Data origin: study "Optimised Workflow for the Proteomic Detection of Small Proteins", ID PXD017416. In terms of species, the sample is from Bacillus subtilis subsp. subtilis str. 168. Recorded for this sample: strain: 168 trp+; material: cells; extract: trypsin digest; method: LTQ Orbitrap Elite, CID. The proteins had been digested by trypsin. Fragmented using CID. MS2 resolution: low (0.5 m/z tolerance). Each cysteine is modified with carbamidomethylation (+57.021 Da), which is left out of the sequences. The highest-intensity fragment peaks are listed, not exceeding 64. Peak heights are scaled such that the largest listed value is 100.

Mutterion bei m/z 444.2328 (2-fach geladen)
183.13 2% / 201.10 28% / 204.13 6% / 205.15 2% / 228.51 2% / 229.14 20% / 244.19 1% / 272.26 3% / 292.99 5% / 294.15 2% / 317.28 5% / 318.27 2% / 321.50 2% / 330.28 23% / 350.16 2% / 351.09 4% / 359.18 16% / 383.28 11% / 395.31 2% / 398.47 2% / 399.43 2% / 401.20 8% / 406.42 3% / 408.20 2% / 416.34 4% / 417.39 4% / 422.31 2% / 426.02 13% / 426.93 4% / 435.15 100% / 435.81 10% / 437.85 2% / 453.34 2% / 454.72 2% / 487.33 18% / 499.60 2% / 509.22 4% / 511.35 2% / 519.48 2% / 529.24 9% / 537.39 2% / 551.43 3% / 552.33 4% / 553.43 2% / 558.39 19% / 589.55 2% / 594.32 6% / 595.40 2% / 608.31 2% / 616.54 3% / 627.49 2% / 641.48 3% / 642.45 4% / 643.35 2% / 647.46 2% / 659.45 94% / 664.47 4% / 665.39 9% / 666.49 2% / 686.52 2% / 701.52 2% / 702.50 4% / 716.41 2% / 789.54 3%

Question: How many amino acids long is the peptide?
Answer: Its length is 8 residues.

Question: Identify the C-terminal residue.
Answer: It is arginine (R).

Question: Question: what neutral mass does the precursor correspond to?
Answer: 886.451 Da, from (m/z − 1.00728) × 2.

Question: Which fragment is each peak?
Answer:
272.26 → y2 +PR
359.18 → y3 +S
487.33 → y4 +Q
558.39 → y5 +A
659.45 → y6 +T
229.14 → b2 +DI
330.28 → b3 +T
401.20 → b4 +A
529.24 → b5 +Q
641.48 → y6-H2O
642.45 → y6-NH3
383.28 → b4-H2O
511.35 → b5-H2O
201.10 → a2
435.15 → parent-H2O 2+
643.35 → y6-NH3 iso1

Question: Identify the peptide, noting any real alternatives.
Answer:
  DITAQSPR: 0.99

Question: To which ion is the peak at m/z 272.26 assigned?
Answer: mz=272.26; ion=y2; description=the last 2 residues (PR), charge 1+

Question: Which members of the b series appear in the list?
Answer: b2, b3, b4 and b5.

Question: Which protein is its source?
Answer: Divalent metal cation transporter MntH (mntH, P96593), residues 5 to 12.